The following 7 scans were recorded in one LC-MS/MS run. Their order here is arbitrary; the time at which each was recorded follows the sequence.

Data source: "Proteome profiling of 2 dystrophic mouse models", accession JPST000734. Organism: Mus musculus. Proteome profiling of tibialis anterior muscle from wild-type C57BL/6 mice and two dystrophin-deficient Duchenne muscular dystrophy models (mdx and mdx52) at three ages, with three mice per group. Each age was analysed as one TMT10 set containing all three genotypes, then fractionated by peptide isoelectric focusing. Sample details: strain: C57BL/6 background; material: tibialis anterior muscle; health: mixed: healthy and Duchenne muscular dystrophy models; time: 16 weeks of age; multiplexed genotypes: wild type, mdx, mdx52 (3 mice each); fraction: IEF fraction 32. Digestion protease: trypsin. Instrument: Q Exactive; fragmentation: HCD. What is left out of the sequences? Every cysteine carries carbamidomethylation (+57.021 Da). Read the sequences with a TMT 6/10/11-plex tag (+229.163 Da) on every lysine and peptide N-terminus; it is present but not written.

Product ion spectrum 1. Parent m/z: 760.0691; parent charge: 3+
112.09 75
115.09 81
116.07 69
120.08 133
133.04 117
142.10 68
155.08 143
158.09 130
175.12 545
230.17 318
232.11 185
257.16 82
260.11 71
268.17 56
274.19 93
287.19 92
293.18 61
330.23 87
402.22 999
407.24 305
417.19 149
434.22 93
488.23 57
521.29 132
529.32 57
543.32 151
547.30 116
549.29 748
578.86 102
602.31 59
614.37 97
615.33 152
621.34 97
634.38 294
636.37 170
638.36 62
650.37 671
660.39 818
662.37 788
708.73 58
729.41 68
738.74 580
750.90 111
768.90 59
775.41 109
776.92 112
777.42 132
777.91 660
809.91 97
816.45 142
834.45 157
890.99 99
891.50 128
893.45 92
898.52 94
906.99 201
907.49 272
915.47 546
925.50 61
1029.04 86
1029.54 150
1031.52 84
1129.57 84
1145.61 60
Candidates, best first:
1. GDFIPGLRVDGM[Oxidation]DILCVR | 99%
Ions assigned:
112.09,Imm-R-NH3
120.08,Imm-F
133.04,Imm-C(cam)
155.08,internal PG
158.09,y1-NH3
175.12,y1
230.17,tag ion
232.11,internal CV-CO
257.16,y2-NH3
260.11,internal CV
268.17,internal IPG
274.19,y2
287.19,b1
402.22,b2
417.19,y3-NH3
434.22,y3
521.29,a3
543.32,b8++
547.30,y4
549.29,b3
634.38,a4
638.36,internal PGLRVD
650.37,b10++
660.39,y5
662.37,b4
738.74,parent-CH4SO+++
775.41,y6
809.91,b13++
816.45,b6
915.47,y8-CH4SO
1129.57,y10-CH4SO
Elution time: 55.9 minutes

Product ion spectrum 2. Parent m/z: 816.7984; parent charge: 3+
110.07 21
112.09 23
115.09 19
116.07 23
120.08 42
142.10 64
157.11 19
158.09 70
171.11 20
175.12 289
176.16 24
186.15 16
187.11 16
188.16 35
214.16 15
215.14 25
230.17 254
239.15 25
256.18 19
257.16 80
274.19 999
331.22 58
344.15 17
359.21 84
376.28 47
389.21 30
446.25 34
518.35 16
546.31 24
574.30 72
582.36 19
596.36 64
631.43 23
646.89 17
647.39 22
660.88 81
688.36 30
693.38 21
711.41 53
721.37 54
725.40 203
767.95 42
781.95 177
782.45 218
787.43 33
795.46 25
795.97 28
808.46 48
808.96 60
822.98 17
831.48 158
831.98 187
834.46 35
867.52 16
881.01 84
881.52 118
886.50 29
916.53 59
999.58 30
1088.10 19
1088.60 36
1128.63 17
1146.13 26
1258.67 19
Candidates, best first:
1. ESQFLKEELVVAVEDVR | 99%
Ions assigned:
112.09,Imm-R-NH3
120.08,Imm-F
157.11,y1-H2O
158.09,y1-NH3
171.11,internal VA
175.12,y1
230.17,tag ion
256.18,y2-H2O
257.16,y2-NH3
274.19,y2
331.22,a1
344.15,internal VED
359.21,b1
389.21,y3
446.25,b2
546.31,a3
574.30,b3
596.36,b6++
660.88,b7++
688.36,y6
693.38,a4
721.37,b4
725.40,b8++
781.95,b9++
782.45,b9++ 13C
787.43,y7
831.48,b10++
831.98,b10++ 13C
834.46,b5
881.01,b11++
881.52,b11++ 13C
886.50,y8
916.53,b12++
999.58,y9
1088.10,b15++
1088.60,b15++ 13C
1128.63,y10
Elution time: 56.7 minutes

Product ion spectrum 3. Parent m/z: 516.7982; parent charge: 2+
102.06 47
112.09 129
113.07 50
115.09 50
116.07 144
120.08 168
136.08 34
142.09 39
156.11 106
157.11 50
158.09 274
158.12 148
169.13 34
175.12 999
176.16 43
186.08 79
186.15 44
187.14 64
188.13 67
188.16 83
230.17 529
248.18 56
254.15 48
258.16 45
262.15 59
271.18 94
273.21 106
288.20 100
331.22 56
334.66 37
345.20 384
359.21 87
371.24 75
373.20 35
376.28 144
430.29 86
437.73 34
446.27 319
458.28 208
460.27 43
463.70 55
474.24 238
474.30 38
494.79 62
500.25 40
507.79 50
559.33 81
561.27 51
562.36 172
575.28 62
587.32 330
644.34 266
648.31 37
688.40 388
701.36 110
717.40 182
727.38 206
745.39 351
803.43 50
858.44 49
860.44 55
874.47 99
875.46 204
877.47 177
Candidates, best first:
1. DLEGTIR | 98%
Ions assigned:
102.06,Imm-E
112.09,Imm-R-NH3
157.11,y1-H2O
158.09,y1-NH3
175.12,y1
230.17,tag ion
271.18,y2-NH3
288.20,y2
345.20,b1
371.24,y3-H2O
430.29,a2
446.27,y4
458.28,b2
507.79,parent-H2O++
559.33,a3
587.32,b3
644.34,b4
688.40,y6
717.40,a5
727.38,b5-H2O
745.39,b5
Elution time: 31.6 minutes

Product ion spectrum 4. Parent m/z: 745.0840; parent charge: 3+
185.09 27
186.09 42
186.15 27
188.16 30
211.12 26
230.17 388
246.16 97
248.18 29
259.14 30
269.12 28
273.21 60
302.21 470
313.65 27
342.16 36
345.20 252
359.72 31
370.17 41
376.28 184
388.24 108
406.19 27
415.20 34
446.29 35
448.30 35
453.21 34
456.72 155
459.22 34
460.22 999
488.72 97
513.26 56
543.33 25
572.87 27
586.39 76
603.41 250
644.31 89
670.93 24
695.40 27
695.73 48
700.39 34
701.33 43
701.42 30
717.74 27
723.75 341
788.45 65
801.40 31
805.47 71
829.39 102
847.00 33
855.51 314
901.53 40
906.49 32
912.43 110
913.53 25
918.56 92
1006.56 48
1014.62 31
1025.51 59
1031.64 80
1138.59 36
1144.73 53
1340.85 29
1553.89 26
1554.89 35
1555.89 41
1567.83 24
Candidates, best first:
1. DDPSGQM[Oxidation]LLLLSDARK | 99%
Ions assigned:
185.09,internal PS
186.09,internal GQ
230.17,tag ion
302.21,y3++
345.20,b1
359.72,y4++
370.17,internal PSGQ
376.28,y1
460.22,b2
572.87,y8++
586.39,y3-NH3
603.41,y3
644.31,b4
701.33,b5
701.42,y4-NH3
723.75,parent-CH4SO+++
788.45,y5-NH3
801.40,a6
805.47,y5
829.39,b6
901.53,y6-NH3
912.43,b7-CH4SO
918.56,y6
1014.62,y7-NH3
1025.51,b8-CH4SO
1031.64,y7
1138.59,b9-CH4SO
1144.73,y8
1340.85,y10-CH4SO
Elution time: 47.0 minutes

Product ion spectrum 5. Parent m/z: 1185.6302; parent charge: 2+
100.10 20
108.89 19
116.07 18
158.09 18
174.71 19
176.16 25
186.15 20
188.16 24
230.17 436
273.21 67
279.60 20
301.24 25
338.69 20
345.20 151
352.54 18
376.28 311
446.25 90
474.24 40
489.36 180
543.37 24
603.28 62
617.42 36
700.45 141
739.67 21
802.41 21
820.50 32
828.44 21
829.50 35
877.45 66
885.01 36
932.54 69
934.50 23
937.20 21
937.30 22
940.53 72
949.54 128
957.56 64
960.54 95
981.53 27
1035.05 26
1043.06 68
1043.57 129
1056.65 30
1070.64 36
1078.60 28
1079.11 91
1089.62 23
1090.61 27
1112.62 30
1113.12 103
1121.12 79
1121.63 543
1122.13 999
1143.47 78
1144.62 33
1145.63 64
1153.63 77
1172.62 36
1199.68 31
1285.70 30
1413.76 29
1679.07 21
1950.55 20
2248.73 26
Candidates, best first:
1. DEEKM[Oxidation]ELQEM[Oxidation]QLK | 99%
Ions assigned:
230.17,tag ion
345.20,b1
376.28,y1
446.25,a2
474.24,b2
489.36,y2
603.28,b3
617.42,y3
700.45,y4-CH4SO
829.50,y5-CH4SO
957.56,y6-CH4SO
960.54,b4
1043.57,b5-CH4SO
1070.64,y7-CH4SO
1153.63,parent-CH4SO++
1172.62,b6-CH4SO
1199.68,y8-CH4SO
1285.70,b7-CH4SO
1413.76,b8-CH4SO
Elution time: 34.3 minutes

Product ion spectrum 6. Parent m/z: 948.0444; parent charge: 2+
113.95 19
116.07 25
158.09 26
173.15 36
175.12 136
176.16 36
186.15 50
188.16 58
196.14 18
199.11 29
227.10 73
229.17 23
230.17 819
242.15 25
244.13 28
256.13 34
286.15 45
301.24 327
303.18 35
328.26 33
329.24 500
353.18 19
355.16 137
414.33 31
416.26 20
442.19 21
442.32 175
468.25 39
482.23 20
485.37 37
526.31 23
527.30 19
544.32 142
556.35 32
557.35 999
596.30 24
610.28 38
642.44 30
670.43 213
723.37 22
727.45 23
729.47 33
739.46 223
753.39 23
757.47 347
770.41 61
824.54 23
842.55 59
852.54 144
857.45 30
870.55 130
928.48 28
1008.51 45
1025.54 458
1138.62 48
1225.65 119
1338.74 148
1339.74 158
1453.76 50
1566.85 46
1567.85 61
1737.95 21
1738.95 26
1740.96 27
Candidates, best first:
1. VLDISIPASPEQIQR | 99%
Ions assigned:
158.09,y1-NH3
175.12,y1
199.11,internal PE-CO
227.10,internal PE
230.17,tag ion
242.15,internal QI
256.13,internal PAS
286.15,y2-NH3
301.24,a1
303.18,y2
329.24,b1
353.18,internal PASP
355.16,internal PEQ
414.33,a2
416.26,y3
442.19,internal SPEQ
442.32,b2
468.25,internal PEQI
482.23,internal PASPE
526.31,y4-H2O
527.30,y4-NH3
544.32,y4
557.35,b3
596.30,internal PEQIQ
610.28,internal PASPEQ
642.44,a4
670.43,b4
729.47,a5
739.46,b5-H2O
753.39,y6-NH3
757.47,b5
770.41,y6
842.55,a6
852.54,b6-H2O
857.45,y7
870.55,b6
928.48,y8
1008.51,y9-NH3
1025.54,y9
1138.62,y10
1225.65,y11
1338.74,y12
1339.74,y12 13C
1453.76,y13
1566.85,y14
1567.85,y14 13C
Elution time: 55.3 minutes

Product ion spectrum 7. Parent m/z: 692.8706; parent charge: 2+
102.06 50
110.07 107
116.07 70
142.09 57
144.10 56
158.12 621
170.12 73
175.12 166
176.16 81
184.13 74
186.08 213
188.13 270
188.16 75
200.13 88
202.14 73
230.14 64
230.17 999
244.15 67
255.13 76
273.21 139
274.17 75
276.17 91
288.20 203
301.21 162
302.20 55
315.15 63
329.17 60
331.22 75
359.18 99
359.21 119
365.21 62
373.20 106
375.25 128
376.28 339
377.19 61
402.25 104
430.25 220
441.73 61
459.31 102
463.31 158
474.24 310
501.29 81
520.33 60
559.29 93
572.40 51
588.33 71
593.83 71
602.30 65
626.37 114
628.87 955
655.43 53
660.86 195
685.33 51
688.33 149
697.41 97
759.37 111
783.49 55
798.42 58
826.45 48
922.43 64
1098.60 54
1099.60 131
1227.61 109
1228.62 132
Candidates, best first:
1. AEEEAYSK | 99%
Ions assigned:
102.06,Imm-E
230.17,tag ion
273.21,a1
301.21,b1
376.28,y1
402.25,a2
430.25,b2
463.31,y2
559.29,b3
626.37,y3
688.33,b4
697.41,y4
759.37,b5
826.45,y5
922.43,b6
Elution time: 26.4 minutes